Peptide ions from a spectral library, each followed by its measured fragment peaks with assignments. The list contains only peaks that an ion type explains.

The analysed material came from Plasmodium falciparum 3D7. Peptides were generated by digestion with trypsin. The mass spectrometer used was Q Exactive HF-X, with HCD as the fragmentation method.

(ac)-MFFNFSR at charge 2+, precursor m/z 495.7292
104.053 -> I=14 <imm(M)>
120.081 -> I=100 <imm(F)>
146.064 -> I=17 <a1>
321.127 -> I=8 <b2>
409.226 -> I=6 <y3>
523.261 -> I=28 <y4>
670.333 -> I=25 <y5>
817.400 -> I=9 <y6>
Assignment confidence: high

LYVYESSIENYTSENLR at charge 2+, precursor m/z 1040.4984
175.119 -> I=14 <y1>
235.144 -> I=16 <internal-YV-CO>
249.160 -> I=55 <a2>
263.140 -> I=19 <internal-YV>
277.155 -> I=100 <b2>
293.112 -> I=19 <internal-YE>
376.224 -> I=33 <b3>
380.146 -> I=7 <internal-YES>
392.182 -> I=9 <internal-VYE>
402.245 -> I=9 <y3>
555.248 -> I=6 <internal-YVYE>
618.325 -> I=20 <y5>
668.326 -> I=6 <b5>
719.370 -> I=32 <y6>
737.353 -> I=6 <b6-H2O>
882.428 -> I=24 <y7>
996.471 -> I=39 <y8>
1107.492 -> I=12 <y9-H2O>
1108.494 -> I=16 <y9-NH3>
1125.518 -> I=70 <y9>
1238.596 -> I=29 <y10>
1308.605 -> I=5 <y11-NH3>
1325.636 -> I=38 <y11>
1395.648 -> I=5 <y12-NH3>
1412.670 -> I=62 <y12>
1524.685 -> I=7 <y13-NH3>
1541.707 -> I=30 <y13>
1704.783 -> I=34 <y14>
1803.829 -> I=11 <y15>
Assignment confidence: high

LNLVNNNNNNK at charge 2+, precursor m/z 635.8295
129.103 -> I=66 <y1-H2O>
147.113 -> I=26 <y1>
200.140 -> I=19 <a2>
228.135 -> I=100 <b2>
341.219 -> I=26 <b3>
375.200 -> I=9 <y3>
489.244 -> I=7 <y4>
603.284 -> I=8 <y5>
814.342 -> I=12 <y7-NH3>
831.373 -> I=43 <y7>
913.410 -> I=7 <y8-NH3>
930.438 -> I=20 <y8>
Assignment confidence: high